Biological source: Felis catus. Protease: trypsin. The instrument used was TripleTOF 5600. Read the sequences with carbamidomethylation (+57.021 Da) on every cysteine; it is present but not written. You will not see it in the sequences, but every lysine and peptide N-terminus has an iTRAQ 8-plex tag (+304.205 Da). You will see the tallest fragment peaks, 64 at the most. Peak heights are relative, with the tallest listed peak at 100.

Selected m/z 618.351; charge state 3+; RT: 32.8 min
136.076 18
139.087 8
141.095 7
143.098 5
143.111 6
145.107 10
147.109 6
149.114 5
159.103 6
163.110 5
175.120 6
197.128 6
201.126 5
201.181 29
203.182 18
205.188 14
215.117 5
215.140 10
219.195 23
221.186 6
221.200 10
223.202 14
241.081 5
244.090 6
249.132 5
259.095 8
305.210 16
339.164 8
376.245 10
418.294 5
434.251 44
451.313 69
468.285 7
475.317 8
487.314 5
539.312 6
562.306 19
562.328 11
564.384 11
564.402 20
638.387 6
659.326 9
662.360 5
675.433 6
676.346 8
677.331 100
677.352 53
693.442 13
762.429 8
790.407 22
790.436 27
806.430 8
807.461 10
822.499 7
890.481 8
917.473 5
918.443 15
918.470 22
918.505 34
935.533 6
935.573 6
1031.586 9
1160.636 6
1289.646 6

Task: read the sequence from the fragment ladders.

The precursor at m/z 618.351, charge 3+, has a neutral mass of 1852.031 Da.

y series (read from the C-terminus; start 19.018, water plus a proton):
y1 451.313: +432.295 = K(+304.21)
y2 564.402: +113.089 = L/I
y3 693.442: +129.040 = E
y4 822.499: +129.057 = E
y5 935.573: +113.074 = L/I
Gap from the last y ion to MH+: 917.47 = residues left unassigned

Reading the b ions from the N-terminus, with a proton (1.007) as the start:
b1 434.251: +433.244 = E with the terminal +304.21
b2 562.306: +128.055 = Q
b3 677.331: +115.025 = D
b5 918.470: +241.139 = possibly L/I + Q
b(n) 1289.646: +371.176 = residues left unassigned
Step from the last b ion to MH+ less water: 545.38 = possibly K(+304.21) + L/I

From these steps alone: EQD{241.139}LEELK. Any L could be I.

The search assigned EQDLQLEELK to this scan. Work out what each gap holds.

241.139: LQ, 241.143 by calculation
Whole peptide: calculated 1852.040 Da, measured 1852.031.

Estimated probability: 99%
Peak assignments:
y1 451.313
y2 564.402
y3 693.442
y4 822.499
y5 935.573
y5 2+ 468.285
b1 434.251
b2 562.306
b3 677.331
b4 790.436
b5 918.470
b6 1031.586
b8 1289.646
y3-H2O 675.433
b3-H2O 659.326
a4 762.429
a5 890.481
int QD 244.090
cleaved tag 305.210